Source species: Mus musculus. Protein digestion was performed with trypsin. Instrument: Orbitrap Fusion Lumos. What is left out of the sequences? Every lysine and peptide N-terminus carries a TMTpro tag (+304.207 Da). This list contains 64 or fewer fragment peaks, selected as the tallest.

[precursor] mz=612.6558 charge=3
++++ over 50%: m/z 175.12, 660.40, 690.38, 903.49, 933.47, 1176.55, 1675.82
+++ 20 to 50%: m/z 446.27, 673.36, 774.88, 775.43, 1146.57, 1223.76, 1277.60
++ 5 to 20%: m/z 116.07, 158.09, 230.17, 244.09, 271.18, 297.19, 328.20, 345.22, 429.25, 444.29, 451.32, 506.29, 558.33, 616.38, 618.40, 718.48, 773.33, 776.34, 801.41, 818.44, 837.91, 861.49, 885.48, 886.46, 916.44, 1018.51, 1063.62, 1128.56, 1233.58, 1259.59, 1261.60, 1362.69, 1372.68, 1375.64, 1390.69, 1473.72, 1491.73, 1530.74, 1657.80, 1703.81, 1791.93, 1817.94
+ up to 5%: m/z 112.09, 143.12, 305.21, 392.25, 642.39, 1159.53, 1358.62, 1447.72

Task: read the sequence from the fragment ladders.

The precursor sits at m/z 612.6558 with charge 3+, so the neutral mass is 1834.946 Da.

The y series goes from the C-terminus, and its starting value is water plus a proton (19.018):
y1 175.12: +156.10 = R
y3 345.22: +170.10 = a gap (could be A + V, or G + L/I, in either order)
y4 446.27: +101.05 = T
y6 660.40: +214.13 = a gap (could be L/I + T, in either order)
y7 775.43: +115.03 = D
y8 903.49: +128.06 = Q
y9 1018.51: +115.02 = D
y10 1146.57: +128.06 = Q
y11 1261.60: +115.03 = D
y12 1375.64: +114.04 = N
From the end of the y ladder to the whole peptide (MH+): 460.31 = R with the terminal +304.21

The b series is read from the N-terminus and starts from a proton (1.007):
b 690.38: +689.37 = an open gap
b 818.44: +128.06 = Q
b 933.47: +115.03 = D
b 1176.55: +243.08 = a gap (could be D + Q, or E + N, in either order)
b 1277.60: +101.05 = T
b 1390.69: +113.09 = L/I
b 1491.73: +101.04 = T
What is left from the last b ion to MH+ less water: 326.21 = an open gap

Sequence with mass gaps: RNDQDQDTLT(170.10 Da)R. Each L may be isoleucine.

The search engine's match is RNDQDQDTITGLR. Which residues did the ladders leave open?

- GL: calculated 170.106, observed 170.10
Peptide mass: 1834.946 Da (calculated).

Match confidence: 99%
Peak labels: 690.38 (b3+), 660.40 (y6+), 903.49 (y8+), 933.47 (b5+), 1176.55 (b7+), 175.12 (y1+), 1146.57 (y10+), 1277.60 (b8+), 446.27 (y4+), 673.36 (b3-NH3+), 775.43 (y7+), 774.88 (b11++), 886.46 (y8-NH3+), 1018.51 (y9+), 345.22 (y3+), 429.25 (y4-NH3+), 158.09 (y1-NH3+), 1390.69 (b9+), 1375.64 (y12+), 1259.59 (b8-H2O+), 328.20 (y3-NH3+), 558.33 (b2-NH3+), 885.48 (y8-H2O+), 1128.56 (y10-H2O+), 1473.72 (b10-H2O+), 1530.74 (b11-H2O+), 1362.69 (a9+), 271.18 (y2-NH3+), 1261.60 (y11+), 916.44 (b5-NH3+), 818.44 (b4+), 244.09 (internal DQ), 1372.68 (b9-H2O+), 801.41 (b4-NH3+), 1491.73 (b10+), 112.09 (imm. R-NH3), 305.21 (intact tag), 642.39 (y6-H2O+), 1358.62 (y12-NH3+), 1159.53 (b7-NH3+)